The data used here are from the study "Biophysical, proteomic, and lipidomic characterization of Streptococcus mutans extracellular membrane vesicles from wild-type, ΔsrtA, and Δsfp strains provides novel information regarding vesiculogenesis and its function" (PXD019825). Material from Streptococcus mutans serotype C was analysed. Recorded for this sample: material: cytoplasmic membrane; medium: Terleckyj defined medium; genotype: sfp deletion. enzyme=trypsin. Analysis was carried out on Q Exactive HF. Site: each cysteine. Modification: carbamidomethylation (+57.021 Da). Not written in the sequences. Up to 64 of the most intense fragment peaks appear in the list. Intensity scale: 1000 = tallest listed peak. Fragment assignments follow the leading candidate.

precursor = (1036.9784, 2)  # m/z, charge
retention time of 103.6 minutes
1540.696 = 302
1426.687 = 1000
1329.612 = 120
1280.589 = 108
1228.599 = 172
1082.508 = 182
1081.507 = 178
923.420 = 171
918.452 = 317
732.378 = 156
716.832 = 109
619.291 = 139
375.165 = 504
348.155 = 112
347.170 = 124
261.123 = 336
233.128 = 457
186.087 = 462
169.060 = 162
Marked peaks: 169.06 [b2-NH3] | 186.09 [b2] | 233.13 [internal-PY-CO] | 261.12 [internal-PY] | 348.16 [internal-SPY] | 375.17 [internal-PYN] | 619.29 [y5] | 732.38 [y6] | 918.45 [y7] | 1081.51 [y8] | 1082.51 [y8 13C] | 1228.60 [y9] | 1329.61 [y10] | 1426.69 [y11]
Rank 1: NASPYNPTFYWLDVEEK, probability 0.90
Precursor error: -5.1 ppm
Explained intensity: 84%
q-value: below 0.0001
Protein: Glycoside hydrolase family 25 protein (IGS65_004515, A0AAX1K624)
Observed mass: 2071.942 Da
Residues whose order the peaks leave open: N1-A2, S3-N6, D13-K17